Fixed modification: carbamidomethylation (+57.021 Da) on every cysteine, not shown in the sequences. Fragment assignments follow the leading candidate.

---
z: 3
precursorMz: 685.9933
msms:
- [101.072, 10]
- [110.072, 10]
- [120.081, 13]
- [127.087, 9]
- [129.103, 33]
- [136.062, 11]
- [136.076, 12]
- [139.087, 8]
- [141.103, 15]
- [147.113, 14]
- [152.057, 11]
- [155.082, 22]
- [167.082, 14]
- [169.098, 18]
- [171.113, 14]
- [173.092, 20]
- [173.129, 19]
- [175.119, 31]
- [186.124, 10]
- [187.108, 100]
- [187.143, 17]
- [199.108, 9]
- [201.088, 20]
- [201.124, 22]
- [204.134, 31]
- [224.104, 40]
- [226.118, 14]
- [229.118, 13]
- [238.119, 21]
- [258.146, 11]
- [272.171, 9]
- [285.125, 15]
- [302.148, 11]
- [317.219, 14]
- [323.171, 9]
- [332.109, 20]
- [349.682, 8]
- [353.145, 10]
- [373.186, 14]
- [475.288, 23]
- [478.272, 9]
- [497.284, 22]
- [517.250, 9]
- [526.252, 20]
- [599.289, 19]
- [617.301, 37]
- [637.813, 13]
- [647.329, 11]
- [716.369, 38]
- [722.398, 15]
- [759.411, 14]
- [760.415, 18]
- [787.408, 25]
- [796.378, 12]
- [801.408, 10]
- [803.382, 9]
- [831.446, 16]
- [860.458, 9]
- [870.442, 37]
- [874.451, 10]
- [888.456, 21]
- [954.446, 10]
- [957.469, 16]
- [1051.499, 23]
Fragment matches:
- y1-H2O, 129.103
- y1, 147.113
- y2-H2O, 186.124
- y2-NH3, 187.108
- y4-NH3++, 201.124
- y2, 204.134
- int SVA, 258.146
- y3, 317.219
- b7-H2O++, 349.682
- y5, 475.288
- b6-H2O, 599.289
- b6, 617.301
- b7, 716.369
- a8, 759.411
- b8, 787.408
- y8, 801.408
- b9-H3PO4, 870.442
- y10-H2O, 957.469
Candidates, best first:
1. RNTASSVAT(ph)LSSNPDGTLGK | low
2. RNTASSVATLSS(ph)NPDGTLGK | very low
These differ only in where the modification sits.
From protein: GTPase-activating protein GYP5 (NCU08499, Q7RUP0); Location: 291-310

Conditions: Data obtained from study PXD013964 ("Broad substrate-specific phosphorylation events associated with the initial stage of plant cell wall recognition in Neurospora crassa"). The sample was prepared from Neurospora crassa. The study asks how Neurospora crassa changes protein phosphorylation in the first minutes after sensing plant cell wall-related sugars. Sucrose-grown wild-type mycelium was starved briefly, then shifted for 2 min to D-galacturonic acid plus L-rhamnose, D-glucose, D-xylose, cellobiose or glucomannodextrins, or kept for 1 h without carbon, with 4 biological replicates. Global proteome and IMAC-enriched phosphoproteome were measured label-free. The proteins had been digested by trypsin. Measurements were performed with Q Exactive as the instrument.